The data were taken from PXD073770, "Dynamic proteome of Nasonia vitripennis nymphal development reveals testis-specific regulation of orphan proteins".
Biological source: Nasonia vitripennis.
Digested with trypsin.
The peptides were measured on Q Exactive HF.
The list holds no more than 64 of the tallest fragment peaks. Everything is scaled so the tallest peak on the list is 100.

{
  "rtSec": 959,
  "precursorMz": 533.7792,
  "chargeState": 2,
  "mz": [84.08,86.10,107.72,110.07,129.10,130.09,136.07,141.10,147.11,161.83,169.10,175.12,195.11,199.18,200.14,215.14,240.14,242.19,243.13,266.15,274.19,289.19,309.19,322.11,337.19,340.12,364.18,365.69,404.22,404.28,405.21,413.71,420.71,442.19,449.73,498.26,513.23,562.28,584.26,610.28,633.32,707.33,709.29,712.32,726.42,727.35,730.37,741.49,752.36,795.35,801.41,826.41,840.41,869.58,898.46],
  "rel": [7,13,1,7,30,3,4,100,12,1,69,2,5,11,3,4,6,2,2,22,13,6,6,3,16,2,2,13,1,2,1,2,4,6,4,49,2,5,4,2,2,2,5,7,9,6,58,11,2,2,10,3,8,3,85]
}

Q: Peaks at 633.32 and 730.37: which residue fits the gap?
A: For a gap of 97.05, the match is proline (P), with residue mass 97.05.

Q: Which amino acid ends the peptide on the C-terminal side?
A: Lysine, written K.

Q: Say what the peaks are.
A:
y1	147.11
y3	289.19
y4	404.22
y6	562.28
y7	633.32
y8	730.37
y8++	365.69
y9	801.41
y10	898.46
y10++	449.73
y11++	498.26
b2	169.10
b3	266.15
b4	337.19
y1-H2O	129.10
y1-NH3	130.09
y2-H2O	200.14
a2	141.10
a4	309.19
internal PP	195.11
internal APA	240.14
internal PAASD	442.19
immonium K-NH3	84.08

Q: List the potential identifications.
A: APPAPAASDAAK, 99%